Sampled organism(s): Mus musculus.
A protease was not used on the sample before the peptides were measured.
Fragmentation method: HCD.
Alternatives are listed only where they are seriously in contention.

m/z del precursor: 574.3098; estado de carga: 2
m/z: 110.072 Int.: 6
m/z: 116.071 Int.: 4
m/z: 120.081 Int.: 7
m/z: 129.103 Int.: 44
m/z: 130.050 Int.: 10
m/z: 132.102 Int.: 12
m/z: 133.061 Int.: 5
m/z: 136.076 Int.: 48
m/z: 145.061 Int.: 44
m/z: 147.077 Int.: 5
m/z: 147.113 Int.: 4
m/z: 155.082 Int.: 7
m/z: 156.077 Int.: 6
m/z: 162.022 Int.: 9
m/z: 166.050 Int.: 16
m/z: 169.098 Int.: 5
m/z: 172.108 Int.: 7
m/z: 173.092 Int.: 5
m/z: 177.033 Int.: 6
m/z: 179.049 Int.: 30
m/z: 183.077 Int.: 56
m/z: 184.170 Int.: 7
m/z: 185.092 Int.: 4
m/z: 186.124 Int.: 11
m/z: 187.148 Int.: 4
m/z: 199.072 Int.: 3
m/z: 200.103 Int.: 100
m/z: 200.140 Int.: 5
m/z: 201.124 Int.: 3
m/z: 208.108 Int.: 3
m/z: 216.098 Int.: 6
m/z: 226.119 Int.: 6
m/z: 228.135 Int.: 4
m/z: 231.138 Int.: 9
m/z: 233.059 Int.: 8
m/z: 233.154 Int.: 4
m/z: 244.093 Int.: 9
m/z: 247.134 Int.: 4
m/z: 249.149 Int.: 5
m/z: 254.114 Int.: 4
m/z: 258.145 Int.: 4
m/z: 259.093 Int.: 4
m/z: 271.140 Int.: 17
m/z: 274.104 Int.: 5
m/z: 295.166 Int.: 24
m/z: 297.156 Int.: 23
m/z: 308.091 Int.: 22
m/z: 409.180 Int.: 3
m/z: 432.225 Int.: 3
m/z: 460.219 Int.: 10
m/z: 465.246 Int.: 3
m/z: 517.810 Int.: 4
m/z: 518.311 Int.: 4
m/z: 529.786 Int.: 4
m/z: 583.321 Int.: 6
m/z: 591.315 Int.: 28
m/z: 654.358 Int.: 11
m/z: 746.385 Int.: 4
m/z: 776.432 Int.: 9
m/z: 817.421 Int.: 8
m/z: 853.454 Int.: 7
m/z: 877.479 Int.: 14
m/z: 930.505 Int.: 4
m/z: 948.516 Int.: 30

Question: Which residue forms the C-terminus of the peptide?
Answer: Leucine or isoleucine (L/I)

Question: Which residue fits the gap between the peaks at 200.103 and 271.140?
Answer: Gap of 71.037 observed, consistent with residue mass 71.037 for alanine (A).

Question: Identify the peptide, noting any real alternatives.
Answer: AQATGKPAQYI
ID confidence: firm, 99%

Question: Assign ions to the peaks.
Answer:
  132.10 y1+
  136.08 immonium Y
  155.08 int. AT-H2O
  169.10 int. PA
  172.11 a2+
  173.09 int. AT
  183.08 b2-NH3+
  186.12 int. GK
  200.10 b2+
  254.11 b3-NH3+
  271.14 b3+
  295.17 y2+
  297.16 int. PAQ
  460.22 int. PAQY
  529.79 y10-H2O++
  591.32 y5+
  654.36 b7+
  776.43 y7+
  853.45 b9+
  877.48 y8+
  930.51 y9-H2O+
  948.52 y9+

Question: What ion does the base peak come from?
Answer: mz=200.103; ion=b2+; description=the first 2 residues (AQ), charge 1+